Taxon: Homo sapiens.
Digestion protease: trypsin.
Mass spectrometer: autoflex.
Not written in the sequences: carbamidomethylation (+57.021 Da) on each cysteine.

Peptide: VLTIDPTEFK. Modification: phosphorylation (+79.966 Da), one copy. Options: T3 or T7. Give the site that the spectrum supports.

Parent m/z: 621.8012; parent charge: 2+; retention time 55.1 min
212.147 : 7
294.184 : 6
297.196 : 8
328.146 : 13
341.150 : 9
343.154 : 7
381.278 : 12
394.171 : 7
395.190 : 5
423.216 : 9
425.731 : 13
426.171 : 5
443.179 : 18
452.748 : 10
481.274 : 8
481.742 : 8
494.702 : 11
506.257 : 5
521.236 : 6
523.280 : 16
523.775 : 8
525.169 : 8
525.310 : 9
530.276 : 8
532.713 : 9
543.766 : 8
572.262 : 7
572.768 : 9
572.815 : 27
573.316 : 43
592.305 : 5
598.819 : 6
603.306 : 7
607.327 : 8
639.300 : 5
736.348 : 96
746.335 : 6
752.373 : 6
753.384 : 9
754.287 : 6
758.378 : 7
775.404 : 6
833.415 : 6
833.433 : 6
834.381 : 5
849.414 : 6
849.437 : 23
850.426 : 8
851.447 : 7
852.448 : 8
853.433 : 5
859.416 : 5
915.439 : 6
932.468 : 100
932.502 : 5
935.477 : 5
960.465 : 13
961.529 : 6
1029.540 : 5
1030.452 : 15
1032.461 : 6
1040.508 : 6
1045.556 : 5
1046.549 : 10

The modification sits at T3, so the peptide is VLT[+79.9663]IDPTEFK. b3 at 394.171, y6 at 736.348 and y7 at 849.437 will fit T3 but will not fit T7.

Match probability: 0.99
Ion assignments: 294.184 y2 | 328.146 int. PTE | 394.171 b3 | 423.216 y3 | 506.257 y4-18 | 523.280 y9-98^2+ | 572.262 y9^2+ | 572.768 y9^2+ isotope | 572.815 p-98^2+ | 603.306 y5-18 | 736.348 y6 | 849.437 y7 | 851.447 b8-98 | 932.468 y8-98 | 1030.452 y8 | 1045.556 y9-98